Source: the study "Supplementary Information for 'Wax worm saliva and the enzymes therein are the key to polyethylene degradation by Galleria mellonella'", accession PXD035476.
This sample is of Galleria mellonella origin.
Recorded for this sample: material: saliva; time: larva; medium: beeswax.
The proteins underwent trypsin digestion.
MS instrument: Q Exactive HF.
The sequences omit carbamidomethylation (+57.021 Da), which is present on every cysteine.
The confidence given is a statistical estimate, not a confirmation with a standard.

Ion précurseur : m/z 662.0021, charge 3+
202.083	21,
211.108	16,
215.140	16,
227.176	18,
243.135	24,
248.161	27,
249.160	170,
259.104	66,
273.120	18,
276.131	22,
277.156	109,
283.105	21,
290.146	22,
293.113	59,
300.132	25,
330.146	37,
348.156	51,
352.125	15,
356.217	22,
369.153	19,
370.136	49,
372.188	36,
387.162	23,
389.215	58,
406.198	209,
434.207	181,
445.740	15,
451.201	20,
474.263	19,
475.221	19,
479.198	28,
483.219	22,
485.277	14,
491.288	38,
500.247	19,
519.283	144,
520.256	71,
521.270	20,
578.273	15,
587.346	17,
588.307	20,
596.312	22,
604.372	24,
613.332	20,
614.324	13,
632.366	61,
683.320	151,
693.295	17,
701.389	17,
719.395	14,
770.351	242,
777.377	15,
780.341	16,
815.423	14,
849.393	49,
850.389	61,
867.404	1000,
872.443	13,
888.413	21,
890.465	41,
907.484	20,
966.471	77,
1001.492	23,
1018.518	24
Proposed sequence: IYELLSNGQVPSYMVDR (prob. 0.99)
Modifications: none
Chemical formula: C88H138N22O28S
Intensity explained: 85%
Cleavages seen: 13 of 16
Protein: Arylphorin (LOC113516268, Q24995)
Protein positions: 589-605
What each peak is:
| m/z | ion |
|---|---|
| 202.083 | int SN |
| 215.140 | int EL-CO |
| 227.176 | int LL |
| 243.135 | int EL |
| 249.160 | a2 |
| 259.104 | int SNG |
| 273.120 | y2-NH3 |
| 277.156 | b2 |
| 290.146 | y2 |
| 293.113 | int YE |
| 300.132 | int NGQ |
| 330.146 | int PSY-H2O |
| 348.156 | int PSY |
| 356.217 | int ELL |
| 372.188 | y3-NH3 |
| 387.162 | int SNGQ |
| 389.215 | y3 |
| 406.198 | b3 |
| 434.207 | y7++ |
| 479.198 | int PSYM |
| 491.288 | a4 |
| 519.283 | b4 |
| 520.256 | y4 |
| 604.372 | a5 |
| 632.366 | b5 |
| 683.320 | y5 |
| 693.295 | int PSYMVD |
| 701.389 | b6-H2O |
| 719.395 | b6 |
| 770.351 | y6 |
| 815.423 | b7-H2O |
| 849.393 | y7-H2O |
| 867.404 | y7 |
| 890.465 | b8 |
| 966.471 | y8 |
| 1001.492 | b9-NH3 |
| 1018.518 | b9 |